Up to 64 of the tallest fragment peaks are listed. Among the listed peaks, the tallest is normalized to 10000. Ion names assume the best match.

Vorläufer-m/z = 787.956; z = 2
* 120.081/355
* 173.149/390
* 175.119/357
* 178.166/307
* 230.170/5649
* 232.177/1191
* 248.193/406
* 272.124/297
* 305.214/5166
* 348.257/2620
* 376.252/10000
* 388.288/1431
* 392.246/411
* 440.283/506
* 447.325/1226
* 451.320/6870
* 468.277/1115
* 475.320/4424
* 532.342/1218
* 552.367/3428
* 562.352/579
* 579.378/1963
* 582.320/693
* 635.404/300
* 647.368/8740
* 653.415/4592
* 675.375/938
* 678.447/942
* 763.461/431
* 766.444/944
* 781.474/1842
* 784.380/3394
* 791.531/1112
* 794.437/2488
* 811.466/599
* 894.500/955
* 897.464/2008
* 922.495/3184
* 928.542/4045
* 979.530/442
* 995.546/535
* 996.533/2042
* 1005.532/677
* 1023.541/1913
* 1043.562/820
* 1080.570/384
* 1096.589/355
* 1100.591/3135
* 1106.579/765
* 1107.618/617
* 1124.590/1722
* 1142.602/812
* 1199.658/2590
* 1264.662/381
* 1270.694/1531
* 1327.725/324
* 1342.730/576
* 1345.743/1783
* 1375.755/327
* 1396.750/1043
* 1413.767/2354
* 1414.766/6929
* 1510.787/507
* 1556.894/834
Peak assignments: 451.32: y1 +K(+304.21), 552.37: y2 +T, 653.42: y3 +T, 781.47: y4 +Q, 928.54: y5 +F, 1043.56: y6 +D, 1100.59: y7 +G, 1199.66: y8 +V, 376.25: b1 +(+304.21)-A, 475.32: b2 +V, 532.34: b3 +G, 647.37: b4 +D, 794.44: b5 +F, 922.50: b6 +Q, 1023.54: b7 +T, 1124.59: b8 +T, 635.40: y3-H2O, 763.46: y4-H2O, 1005.53: b7-H2O, 1106.58: b8-H2O, 348.26: a1, 447.33: a2, 766.44: a5, 894.50: a6, 995.55: a7, 1096.59: a8, 272.12: VGD internal, 120.08: Imm-F, 305.21: intact tag
Best match: (+304.21)-AVGDFQTTK(+304.21)
Est. probability: 99%
Modifications: a TMTpro tag on the N-terminus and a TMTpro tag on K9 | Monoisotopic mass: 1573.8961 Da | Explained intensity: 63% | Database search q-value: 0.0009 | Protein match: Integrin alpha-V (Itgav, P43406) | Position in protein: 352-360 | Protein's organism: Mus musculus | Neutral mass: 1573.897 Da | Order not fixed by the main ion series: none

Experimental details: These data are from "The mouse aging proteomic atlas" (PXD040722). The origin of the sample is Mus musculus. Conditions of this sample: strain: C57BL/6J; genotype: wild type; mixed in run: ages 6, 15, 24 and 30 months. The sample was digested using trypsin. Instrument used: Orbitrap Fusion Lumos.